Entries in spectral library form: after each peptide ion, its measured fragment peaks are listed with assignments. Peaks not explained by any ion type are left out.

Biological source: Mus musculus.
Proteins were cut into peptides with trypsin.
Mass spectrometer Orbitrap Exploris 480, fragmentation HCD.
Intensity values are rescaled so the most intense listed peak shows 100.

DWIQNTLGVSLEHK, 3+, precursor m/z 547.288
110.071 45 imm. H
129.102 92 y1-H2O
130.086 23 y1-NH3
147.113 41 y1
159.092 38 imm. W
266.159 16 y2-H2O
274.119 100 a2
284.104 21 b2-H2O
284.169 31 y2
302.113 55 b2
613.329 42 y5
751.415 40 y7-H2O
769.420 70 y7
882.501 19 y8
1097.596 20 y10
P(correct): 0.99

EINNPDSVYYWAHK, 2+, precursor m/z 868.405
110.071 35 imm. H
129.102 24 y1-H2O
130.086 10 y1-NH3
136.075 25 imm. Y
147.113 21 y1
201.098 11 internal-NN-CO
209.103 11 internal-AH
213.086 19 internal-PD
215.139 71 a2
225.123 21 b2-H2O
229.093 25 internal-NN
243.134 20 b2
266.161 17 y2-H2O
284.171 35 y2
300.119 16 internal-PDS
339.166 30 b3-H2O
355.208 34 y3
357.177 17 b3
541.288 42 y4
633.302 31 y10++
704.351 42 y5
850.394 13 y6-NH3
966.481 19 y7
1053.513 35 y8
1168.542 18 y9
1247.579 15 y10-H2O
1265.597 100 y10
1379.638 14 y11
P(correct): 0.99

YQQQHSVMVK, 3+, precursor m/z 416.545
110.071 14 imm. H
129.102 27 y1-H2O
130.086 18 y1-NH3
136.076 100 imm. Y
147.113 21 y1
228.170 2 y2-H2O
246.181 9 y2
257.126 2 internal-QQ
275.103 2 b2-NH3
292.130 3 b2
318.149 2 internal-SVM
350.694 2 y6++
360.199 3 y3-NH3
377.223 5 y3
406.213 2 y7-NH3++
470.243 4 y8-NH3++
476.293 2 y4
533.779 3 y9-H2O++
534.271 8 y9-NH3++
700.378 5 y6
811.428 2 y7-NH3
P(correct): 0.99